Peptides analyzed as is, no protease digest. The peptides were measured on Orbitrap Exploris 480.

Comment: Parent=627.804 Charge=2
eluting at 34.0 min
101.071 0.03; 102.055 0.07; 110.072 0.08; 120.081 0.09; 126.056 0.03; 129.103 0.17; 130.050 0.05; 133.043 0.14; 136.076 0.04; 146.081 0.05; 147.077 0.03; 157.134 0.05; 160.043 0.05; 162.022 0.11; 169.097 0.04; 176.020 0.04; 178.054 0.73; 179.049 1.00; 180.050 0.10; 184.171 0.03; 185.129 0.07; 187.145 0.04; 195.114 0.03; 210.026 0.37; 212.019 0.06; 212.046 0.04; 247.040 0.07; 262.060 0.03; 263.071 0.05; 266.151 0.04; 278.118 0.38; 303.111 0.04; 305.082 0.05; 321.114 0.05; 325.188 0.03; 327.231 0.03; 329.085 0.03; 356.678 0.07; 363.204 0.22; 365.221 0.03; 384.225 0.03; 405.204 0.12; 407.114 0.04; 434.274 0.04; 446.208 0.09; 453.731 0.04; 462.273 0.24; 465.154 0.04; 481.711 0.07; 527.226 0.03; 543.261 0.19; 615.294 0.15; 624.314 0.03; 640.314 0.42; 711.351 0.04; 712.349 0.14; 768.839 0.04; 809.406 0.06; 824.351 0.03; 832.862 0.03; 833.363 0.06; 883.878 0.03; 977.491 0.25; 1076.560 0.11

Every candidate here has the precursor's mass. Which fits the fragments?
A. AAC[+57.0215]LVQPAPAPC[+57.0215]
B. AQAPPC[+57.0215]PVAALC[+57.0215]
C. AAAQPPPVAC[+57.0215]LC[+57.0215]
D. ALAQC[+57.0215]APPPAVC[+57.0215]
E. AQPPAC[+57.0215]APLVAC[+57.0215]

The answer is D, ALAQC[+57.0215]APPPAVC[+57.0215]. How many b and y ions does each candidate match? 3 for A, 2 for B, 2 for C, 13 for D and 2 for E.

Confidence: confident, 99%
Peak identities: 101.071 = immonium Q; 133.043 = immonium C(cam); 157.134 = a2; 169.097 = int(AP); 179.049 = y1; 185.129 = b2; 195.114 = int(PP); 266.151 = int(APP); 278.118 = y2; 363.204 = int(APPP); 365.221 = int(PPAV); 384.225 = b4; 446.208 = y4; 462.273 = int(PPPAV); 527.226 = b5-NH3; 543.261 = y5; 615.294 = b6; 640.314 = y6; 711.351 = y7; 712.349 = b7; 809.406 = b8; 977.491 = b10; 1076.560 = b11